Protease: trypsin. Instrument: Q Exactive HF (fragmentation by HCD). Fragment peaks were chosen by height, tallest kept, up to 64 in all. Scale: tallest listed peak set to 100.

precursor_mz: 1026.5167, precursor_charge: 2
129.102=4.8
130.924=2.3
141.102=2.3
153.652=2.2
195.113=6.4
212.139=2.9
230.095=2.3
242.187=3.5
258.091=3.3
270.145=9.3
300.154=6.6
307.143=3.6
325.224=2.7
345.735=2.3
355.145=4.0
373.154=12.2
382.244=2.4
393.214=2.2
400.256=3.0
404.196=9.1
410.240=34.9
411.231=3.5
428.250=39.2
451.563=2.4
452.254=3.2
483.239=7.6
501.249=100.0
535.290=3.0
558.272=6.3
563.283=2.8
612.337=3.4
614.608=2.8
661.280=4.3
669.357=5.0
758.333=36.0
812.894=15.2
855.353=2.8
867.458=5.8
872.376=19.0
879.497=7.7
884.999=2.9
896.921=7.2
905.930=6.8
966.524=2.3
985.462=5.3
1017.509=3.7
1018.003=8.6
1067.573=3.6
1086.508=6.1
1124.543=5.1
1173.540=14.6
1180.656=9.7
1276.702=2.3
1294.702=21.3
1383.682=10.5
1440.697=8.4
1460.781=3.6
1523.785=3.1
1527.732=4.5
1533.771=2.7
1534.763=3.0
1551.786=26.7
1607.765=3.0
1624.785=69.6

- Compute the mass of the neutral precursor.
  First m/z − 1.00728, then × 2: 2051.019 Da.

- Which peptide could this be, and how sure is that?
  KLE[Carbamidomethyl]PSGPISTINPC[Carbamidomethyl]PPC[Carbamidomethyl]K, probability 0.90

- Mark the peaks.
  307.143 -> y2 | 404.196 -> y3 | 501.249 -> y4 | 661.280 -> y5 | 758.333 -> y6 | 872.376 -> y7 | 985.462 -> y8 | 1086.508 -> y9 | 1173.540 -> y10 | 1383.682 -> y12 | 1440.697 -> y13 | 1527.732 -> y14 | 1624.785 -> y15 | 812.894 -> y15^2 | 905.930 -> y16^2 | 242.187 -> b2 | 428.250 -> b3 | 612.337 -> b5 | 669.357 -> b6 | 879.497 -> b8 | 966.524 -> b9 | 1067.573 -> b10 | 1180.656 -> b11 | 1294.702 -> b12 | 1551.786 -> b14 | 129.102 -> y1-18 | 483.239 -> y4-18 | 855.353 -> y7-17 | 1607.765 -> y15-17 | 896.921 -> y16-18^2 | 410.240 -> b3-18 | 1276.702 -> b12-18 | 1533.771 -> b14-18 | 1534.763 -> b14-17 | 400.256 -> a3 | 1523.785 -> a14 | 1017.509 -> precursor-18^2 | 1018.003 -> precursor-17^2 | 195.113 -> int PP | 230.095 -> int PC[Carbamidomethyl]-28 | 258.091 -> int PC[Carbamidomethyl] | 300.154 -> int LE[Carbamidomethyl] | 355.145 -> int PC[Carbamidomethyl]P | 452.254 -> int PSGPI

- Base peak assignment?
  Assignment for m/z 501.249: y4, i.e. the last 4 residues (PPCK), charge 1+.